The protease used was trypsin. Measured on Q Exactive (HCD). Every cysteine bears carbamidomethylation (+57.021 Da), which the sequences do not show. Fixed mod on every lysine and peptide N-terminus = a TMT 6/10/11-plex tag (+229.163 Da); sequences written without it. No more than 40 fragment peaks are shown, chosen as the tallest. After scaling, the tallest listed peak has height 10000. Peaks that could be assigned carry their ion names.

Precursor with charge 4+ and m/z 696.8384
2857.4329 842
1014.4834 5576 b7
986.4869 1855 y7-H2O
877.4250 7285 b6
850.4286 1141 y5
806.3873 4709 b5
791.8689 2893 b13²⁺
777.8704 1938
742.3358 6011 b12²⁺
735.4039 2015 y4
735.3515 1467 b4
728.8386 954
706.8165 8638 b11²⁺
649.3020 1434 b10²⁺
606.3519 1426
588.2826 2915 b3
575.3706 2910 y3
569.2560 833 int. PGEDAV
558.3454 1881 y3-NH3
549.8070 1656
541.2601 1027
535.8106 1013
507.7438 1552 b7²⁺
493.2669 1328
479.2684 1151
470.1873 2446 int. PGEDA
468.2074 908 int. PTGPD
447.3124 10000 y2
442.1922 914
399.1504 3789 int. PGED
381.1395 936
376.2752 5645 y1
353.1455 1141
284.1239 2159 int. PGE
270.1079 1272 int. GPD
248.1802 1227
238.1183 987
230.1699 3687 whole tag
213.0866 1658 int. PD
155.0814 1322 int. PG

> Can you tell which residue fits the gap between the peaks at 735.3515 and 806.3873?
The gap is 71.0358, which matches alanine (A), residue mass 71.0371.

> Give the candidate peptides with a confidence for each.
NEDFAAHPGEDAVPTGPDCQAK, confident, 99%

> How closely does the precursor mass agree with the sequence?
m/z (calc) = 696.8379; error = +0.7 ppm.

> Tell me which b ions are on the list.
b3, b4, b5, b6, b7, b10, b11, b12 and b13.

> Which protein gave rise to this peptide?
A-kinase anchor protein 12 (AKAP12, Q02952), residues 1461 to 1482.

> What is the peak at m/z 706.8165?
At m/z 706.8165 the ion is b11²⁺, which denotes the first 11 residues (NEDFAAHPGED), charge 2+.